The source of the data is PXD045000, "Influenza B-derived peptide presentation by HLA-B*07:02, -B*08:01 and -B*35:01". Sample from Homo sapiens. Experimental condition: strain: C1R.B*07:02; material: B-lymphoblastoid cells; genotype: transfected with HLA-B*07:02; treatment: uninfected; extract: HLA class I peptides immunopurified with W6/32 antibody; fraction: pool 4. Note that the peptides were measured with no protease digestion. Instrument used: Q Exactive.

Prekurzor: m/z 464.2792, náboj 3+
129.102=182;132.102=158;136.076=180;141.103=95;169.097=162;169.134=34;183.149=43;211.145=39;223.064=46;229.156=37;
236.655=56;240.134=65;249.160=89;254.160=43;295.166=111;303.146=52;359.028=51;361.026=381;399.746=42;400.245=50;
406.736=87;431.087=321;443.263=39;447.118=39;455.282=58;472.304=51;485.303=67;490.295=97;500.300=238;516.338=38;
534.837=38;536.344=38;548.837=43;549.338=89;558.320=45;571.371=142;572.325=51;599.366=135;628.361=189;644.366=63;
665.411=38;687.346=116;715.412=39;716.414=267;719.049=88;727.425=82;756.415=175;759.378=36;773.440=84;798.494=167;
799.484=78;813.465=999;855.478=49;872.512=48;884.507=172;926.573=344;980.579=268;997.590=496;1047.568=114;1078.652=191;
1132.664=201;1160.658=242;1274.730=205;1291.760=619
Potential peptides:
1. VPRFVQQKLYL (very strong)
Modified residues: none | Elemental formula: C67H107N17O15 | Monoisotopic mass: 1389.8133 Da | Explained intensity: 30% | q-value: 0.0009 | From protein: Sphingomyelin phosphodiesterase 4 (SMPD4, Q9NXE4) | Protein positions: 408-418 | Measured neutral mass: 1389.816 Da | Stretches of unproven order: P2-F4, K8-L9
Assignments: 1291.760 y10 | 500.300 b4 | 1274.730 y10-NH3 | 1078.652 b9-H2O | 628.361 PRFVQ internal | 136.076 imm(Y) | 756.415 PRFVQQ internal | 132.102 y1 | 571.371 a5 | 599.366 b5 | 295.166 y2 | 727.425 b6 | 472.304 a4 | 855.478 b7 | 548.837 b9 2+ | 536.344 y4 | 169.134 a2